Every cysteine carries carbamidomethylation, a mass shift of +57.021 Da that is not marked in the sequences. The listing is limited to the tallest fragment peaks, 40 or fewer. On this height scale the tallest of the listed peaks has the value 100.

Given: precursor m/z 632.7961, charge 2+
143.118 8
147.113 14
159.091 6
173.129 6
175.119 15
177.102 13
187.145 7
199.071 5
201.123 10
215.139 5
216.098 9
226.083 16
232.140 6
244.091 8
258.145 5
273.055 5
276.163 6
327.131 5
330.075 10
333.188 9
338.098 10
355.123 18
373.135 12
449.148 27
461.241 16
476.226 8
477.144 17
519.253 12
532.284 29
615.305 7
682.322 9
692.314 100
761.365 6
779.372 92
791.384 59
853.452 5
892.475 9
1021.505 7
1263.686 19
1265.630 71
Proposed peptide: ENELPYGWEK (prob. 99%)
Modified residues: none
Molecular formula: C58H81N13O19
Calculated monoisotopic mass: 1263.5772 Da
Precursor mass error: +0.4 ppm
Matched intensity: 30%
Cleavages seen: 6 of 9
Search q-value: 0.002
Taxon: Homo sapiens
Fragment assignments: y6 779.372, b3-H2O 355.123, b2-H2O 226.083, y1 147.113, y4 519.253, b3 373.135, y5 682.322, a2 216.098, b2 244.091, y8 1021.505, y6-H2O 761.365, imm(W) 159.091, y2-H2O 258.145

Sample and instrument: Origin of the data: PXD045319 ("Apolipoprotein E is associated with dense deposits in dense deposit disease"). Biological source: Homo sapiens. Experimental condition: material: laser-microdissected glomeruli (FFPE kidney biopsy); clinical group: C3 glomerulonephritis. Proteins were subjected to digestion with trypsin.